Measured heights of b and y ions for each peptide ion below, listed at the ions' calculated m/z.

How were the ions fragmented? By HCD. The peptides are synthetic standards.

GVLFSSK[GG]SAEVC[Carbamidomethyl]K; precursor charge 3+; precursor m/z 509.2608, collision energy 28
[
[147.113:1200] "y(1)"
[157.097:3501] "b(2)"
[270.181:2600] "b(3)"
[307.143:2400] "y(2)"
[406.212:1700] "y(3)"
[468.234:1500] "y(7)++"
[511.750:3000] "y(8)++"
[535.254:2200] "y(4)"
[555.266:7798] "y(9)++"
[606.292:2000] "y(5)"
[628.801:10000] "y(10)++"
[685.343:9902] "y(11)++"
[693.324:5698] "y(6)"
[935.461:1000] "y(7)"
[1022.494:1200] "y(8)"
[1109.526:2700] "y(9)"
]

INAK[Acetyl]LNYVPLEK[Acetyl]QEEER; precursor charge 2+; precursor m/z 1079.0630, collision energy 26
[
[228.134:200] "b(2)"
[299.171:300] "b(3)"
[304.162:200] "y(2)"
[433.204:200] "y(3)"
[469.277:1300] "b(4)"
[582.361:600] "b(5)"
[690.305:200] "y(5)"
[696.404:300] "b(6)"
[859.467:900] "b(7)"
[860.411:600] "y(6)"
[958.536:1000] "b(8)"
[989.453:400] "y(7)"
[1102.537:200] "y(8)"
[1199.590:10000] "y(9)"
[1298.659:2100] "y(10)"
[1461.722:900] "y(11)"
[1575.765:1700] "y(12)"
[1688.849:800] "y(13)"
]

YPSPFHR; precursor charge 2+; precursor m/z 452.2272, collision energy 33
[
[175.119:3899] "y(1)"
[261.123:1300] "b(2)"
[278.653:3301] "y(4)++"
[312.178:1200] "y(2)"
[322.169:900] "y(5)++"
[348.155:500] "b(3)"
[370.696:2700] "y(6)++"
[459.246:1600] "y(3)"
[556.299:10000] "y(4)"
[643.331:8101] "y(5)"
[740.384:3999] "y(6)"
]

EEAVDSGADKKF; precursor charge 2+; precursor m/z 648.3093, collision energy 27
[
[259.092:5898] "b(2)"
[294.181:3501] "y(2)"
[330.130:4399] "b(3)"
[422.276:4700] "y(3)"
[434.214:3701] "y(8)++"
[519.267:5200] "y(10)++"
[565.770:2500] "b(11)++"
[583.788:3601] "y(11)++"
[752.394:7002] "y(7)"
[867.421:10000] "y(8)"
[966.489:3799] "y(9)"
[1037.526:6899] "y(10)"
]